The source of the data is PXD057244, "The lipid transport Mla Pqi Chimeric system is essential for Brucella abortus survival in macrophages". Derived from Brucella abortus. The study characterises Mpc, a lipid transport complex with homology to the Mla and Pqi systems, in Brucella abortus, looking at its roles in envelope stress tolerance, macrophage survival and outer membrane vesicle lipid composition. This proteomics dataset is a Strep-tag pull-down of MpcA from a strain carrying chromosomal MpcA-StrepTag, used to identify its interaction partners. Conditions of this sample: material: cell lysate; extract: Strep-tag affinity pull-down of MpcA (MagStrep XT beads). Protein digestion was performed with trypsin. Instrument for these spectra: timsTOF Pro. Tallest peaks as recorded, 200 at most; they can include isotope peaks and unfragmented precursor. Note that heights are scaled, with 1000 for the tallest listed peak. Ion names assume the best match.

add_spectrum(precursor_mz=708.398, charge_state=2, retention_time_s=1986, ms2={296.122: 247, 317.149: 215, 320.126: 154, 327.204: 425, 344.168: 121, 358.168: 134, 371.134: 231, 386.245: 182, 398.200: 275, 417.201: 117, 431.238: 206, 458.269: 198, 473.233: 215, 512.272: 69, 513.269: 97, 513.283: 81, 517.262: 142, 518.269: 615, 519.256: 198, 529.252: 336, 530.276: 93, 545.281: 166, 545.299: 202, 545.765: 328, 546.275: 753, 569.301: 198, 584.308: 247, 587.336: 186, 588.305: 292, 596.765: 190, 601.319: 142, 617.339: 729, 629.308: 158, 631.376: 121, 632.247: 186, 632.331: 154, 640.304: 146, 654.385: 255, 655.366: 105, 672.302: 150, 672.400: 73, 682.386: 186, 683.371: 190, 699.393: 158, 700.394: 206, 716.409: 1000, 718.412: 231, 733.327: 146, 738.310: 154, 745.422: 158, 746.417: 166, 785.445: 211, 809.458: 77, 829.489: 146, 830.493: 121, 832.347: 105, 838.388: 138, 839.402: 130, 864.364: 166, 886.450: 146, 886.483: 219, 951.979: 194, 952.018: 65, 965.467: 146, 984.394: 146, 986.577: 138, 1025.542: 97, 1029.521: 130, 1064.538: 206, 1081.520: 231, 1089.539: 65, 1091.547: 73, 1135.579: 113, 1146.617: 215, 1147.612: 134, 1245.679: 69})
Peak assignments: 417.201 internal VTDT, 431.238 y5, 518.269 y6, 569.301 b6-H2O, 617.339 y7, 672.400 a7, 682.386 b7-H2O, 699.393 p-H2O^2, 700.394 b7, 716.409 y8, 829.489 y9, 830.493 y9 13C, 1146.617 y12, 1147.612 y12 13C, 1245.679 y13
Leading candidate: GIVTDTIVVSGGAAR, probability 99%
Modified residues: none | Share of listed intensity explained: 27% | Backbone bonds with an ion: 7 of 14 | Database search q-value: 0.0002 | Source protein: Ribitol kinase (BruAb2_0911, Q576Y6) | Position in protein: 433-447 | Organism: Brucella abortus